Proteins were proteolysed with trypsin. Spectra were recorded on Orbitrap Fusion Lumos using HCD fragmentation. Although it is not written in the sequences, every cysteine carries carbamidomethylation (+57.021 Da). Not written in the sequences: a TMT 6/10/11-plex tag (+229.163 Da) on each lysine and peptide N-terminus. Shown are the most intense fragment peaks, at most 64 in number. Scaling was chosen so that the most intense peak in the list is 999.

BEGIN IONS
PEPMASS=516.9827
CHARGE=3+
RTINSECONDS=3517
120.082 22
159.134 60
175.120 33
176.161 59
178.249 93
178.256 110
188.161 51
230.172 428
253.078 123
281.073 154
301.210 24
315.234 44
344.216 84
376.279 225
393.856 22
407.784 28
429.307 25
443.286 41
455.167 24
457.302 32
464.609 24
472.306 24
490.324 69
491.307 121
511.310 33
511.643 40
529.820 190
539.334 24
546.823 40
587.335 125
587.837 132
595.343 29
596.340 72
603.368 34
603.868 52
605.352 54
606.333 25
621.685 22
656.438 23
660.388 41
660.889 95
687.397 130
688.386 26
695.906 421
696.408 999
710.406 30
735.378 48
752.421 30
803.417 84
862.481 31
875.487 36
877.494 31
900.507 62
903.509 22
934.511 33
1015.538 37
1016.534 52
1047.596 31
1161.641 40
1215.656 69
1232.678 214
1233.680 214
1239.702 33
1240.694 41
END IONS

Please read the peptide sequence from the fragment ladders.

Neutral precursor mass: 1547.926 Da, from m/z 516.9827 at charge 3+.

Beginning at water plus a proton (19.018), read the y ions from the C-terminus:
y1 376.279: +357.261 = K(+229.16)
y2 491.307: +115.028 = D
y3 606.333: +115.026 = D
y4 735.378: +129.045 = E
From: last y ion; to: whole peptide (MH+); difference: 813.56 = residues not identified by this step

The b ladder begins at 1.007 (a proton) and is read from the N-terminus:
b1 344.216: +343.209 = N with the terminal +229.16
b2 457.302: +113.086 = L/I

Joining the ladders at b 457.302 and y 735.378: 357.26 = K(+229.16)

Spectrum assigned to NLKEDDK (calc. 1547.913 Da). Telling L from I takes more than these masses.

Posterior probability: 0.99
Annotated peaks: intact tag (230.172); b1 (344.216); y1 (376.279); b3(2+) (407.784); a2 (429.307); b2 (457.302); b4(2+) (472.306); y2 (491.307); parent-NH3(3+) (511.310); parent-NH3(3+) iso1 (511.643); b5(2+) (529.820); y5(2+) (546.823); b6(2+) (587.335); b6(2+) iso1 (587.837); y6(2+) (603.368); y3 (606.333); y4 (735.378)